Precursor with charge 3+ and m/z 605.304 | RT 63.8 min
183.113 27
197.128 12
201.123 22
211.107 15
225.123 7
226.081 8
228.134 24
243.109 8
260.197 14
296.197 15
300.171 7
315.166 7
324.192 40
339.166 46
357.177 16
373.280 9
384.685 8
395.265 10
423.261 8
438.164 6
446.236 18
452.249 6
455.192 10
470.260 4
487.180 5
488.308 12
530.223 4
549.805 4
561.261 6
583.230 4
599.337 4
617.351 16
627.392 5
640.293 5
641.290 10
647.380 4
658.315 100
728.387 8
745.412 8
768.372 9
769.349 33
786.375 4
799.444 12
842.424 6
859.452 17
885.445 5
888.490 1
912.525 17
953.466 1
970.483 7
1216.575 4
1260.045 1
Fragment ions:
- y(2), 260.20
- y(3), 373.28
- y(4), 488.31
- y(5), 617.35
- y(6), 745.41
- y(7), 859.45
- y(10), 1216.58
- b(3), 357.18
- b(4), 470.26
- y(5)-H2O, 599.34
- y(5)-H2O^2+, 300.17
- y(6)-NH3, 728.39
- y(7)-NH3, 842.42
- y(8)-NH3, 970.48
- b(2)-H2O, 211.11
- b(3)-H2O, 339.17
- b(4)-H2O, 452.25
- a(2), 201.12
- internal NQED, 487.18
Rank 1: EVQLQNDQNQEDLLK, secure, 99%
Modifications: none | Share of listed intensity explained: 34% | Bond coverage: 9 of 14 | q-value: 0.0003 | Organism: Salmo salar | Residues the ladder does not order: E1-Q3, N6-Q8, L14-K15

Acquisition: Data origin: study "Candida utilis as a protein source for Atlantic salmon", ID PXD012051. The sample under study is from Salmo salar. Conditions of this sample: material: blood plasma. Proteins were subjected to digestion with trypsin. Mass spectrometer used: Q Exactive.